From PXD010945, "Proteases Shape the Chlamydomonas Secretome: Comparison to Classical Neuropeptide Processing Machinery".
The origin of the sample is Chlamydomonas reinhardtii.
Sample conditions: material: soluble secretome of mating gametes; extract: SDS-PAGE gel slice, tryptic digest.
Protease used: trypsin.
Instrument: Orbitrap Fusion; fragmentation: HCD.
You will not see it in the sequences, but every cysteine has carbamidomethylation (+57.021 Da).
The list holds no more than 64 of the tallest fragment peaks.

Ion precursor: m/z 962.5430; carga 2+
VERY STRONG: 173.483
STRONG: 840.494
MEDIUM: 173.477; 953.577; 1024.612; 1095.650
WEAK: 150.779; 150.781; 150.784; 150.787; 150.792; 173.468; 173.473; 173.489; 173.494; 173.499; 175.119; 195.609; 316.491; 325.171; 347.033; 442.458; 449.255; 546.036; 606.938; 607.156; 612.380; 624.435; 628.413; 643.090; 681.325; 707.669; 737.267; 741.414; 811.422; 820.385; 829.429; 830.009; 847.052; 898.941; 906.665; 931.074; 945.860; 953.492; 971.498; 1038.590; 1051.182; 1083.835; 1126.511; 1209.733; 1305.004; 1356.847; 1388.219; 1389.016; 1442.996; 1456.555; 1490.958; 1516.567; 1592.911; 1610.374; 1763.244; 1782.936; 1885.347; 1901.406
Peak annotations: y1 = 175.119, y5 = 628.413, y7 = 840.494, y8 = 953.577, y9 = 1024.612, y10 = 1095.650, b8 = 829.429, b10 = 971.498, b8-H2O = 811.422, b10-H2O = 953.492
Best match: GVLTESEIAAIPDLINLR (probable, 90%)
Mods: none | Calculated monoisotopic mass: 1923.0677 Da | Intensity explained: 23% | Backbone bonds with an ion: 6 of 17 | Protein match: Aminoglycoside phosphotransferase domain-containing protein (CHLRE_07g334350v5, A0A2K3DK39) | Measured neutral mass: 1923.071 Da